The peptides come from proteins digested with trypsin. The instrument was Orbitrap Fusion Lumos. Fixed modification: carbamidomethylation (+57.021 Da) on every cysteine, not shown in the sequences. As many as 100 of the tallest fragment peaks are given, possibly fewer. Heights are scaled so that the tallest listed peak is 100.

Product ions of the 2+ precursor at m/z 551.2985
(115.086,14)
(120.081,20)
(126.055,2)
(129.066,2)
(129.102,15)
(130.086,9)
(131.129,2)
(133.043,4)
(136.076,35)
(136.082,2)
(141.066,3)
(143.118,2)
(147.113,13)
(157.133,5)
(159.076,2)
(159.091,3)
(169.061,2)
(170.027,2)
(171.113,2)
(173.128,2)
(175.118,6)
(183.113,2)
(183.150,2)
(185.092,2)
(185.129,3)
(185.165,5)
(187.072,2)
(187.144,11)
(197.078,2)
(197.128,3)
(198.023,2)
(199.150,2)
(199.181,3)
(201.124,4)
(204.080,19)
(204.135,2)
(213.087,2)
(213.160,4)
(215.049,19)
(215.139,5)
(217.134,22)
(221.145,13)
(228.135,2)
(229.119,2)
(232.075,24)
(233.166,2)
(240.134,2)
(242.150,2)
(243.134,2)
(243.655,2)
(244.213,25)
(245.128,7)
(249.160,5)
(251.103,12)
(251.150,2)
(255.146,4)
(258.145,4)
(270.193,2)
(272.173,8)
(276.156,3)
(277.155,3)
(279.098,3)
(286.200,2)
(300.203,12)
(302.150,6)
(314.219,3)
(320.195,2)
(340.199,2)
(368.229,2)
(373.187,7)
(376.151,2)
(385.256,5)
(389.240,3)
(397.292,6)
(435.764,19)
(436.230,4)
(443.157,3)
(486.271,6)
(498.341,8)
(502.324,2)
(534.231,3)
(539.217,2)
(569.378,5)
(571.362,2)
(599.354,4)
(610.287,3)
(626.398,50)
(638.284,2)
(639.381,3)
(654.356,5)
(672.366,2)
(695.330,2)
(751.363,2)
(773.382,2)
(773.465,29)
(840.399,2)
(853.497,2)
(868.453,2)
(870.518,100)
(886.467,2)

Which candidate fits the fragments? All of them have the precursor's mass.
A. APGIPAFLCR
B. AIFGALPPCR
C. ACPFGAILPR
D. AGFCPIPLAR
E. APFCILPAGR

Option C, ACPFGAILPR.

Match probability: 0.99
Peak annotations:
y8 870.518
y6 626.398
y7 773.465
b2 232.075
int. PF-CO 217.134
imm(F) 120.081
a2 204.080
y8 2+ 435.764
y2 272.173
y4 498.341
int. PF 245.128
int. PFGA 373.187
int. PFG 302.150
int. PFGAI 486.271
y1 175.118
y5 569.378
int. AI-CO 157.133
y3 385.256
y2-NH3 255.146
int. PFGAIL 599.354
imm(C(cam)) 133.043
int. AI 185.129
y8-NH3 853.497
int. GA 129.066
int. GAI 242.150
y3-NH3 368.229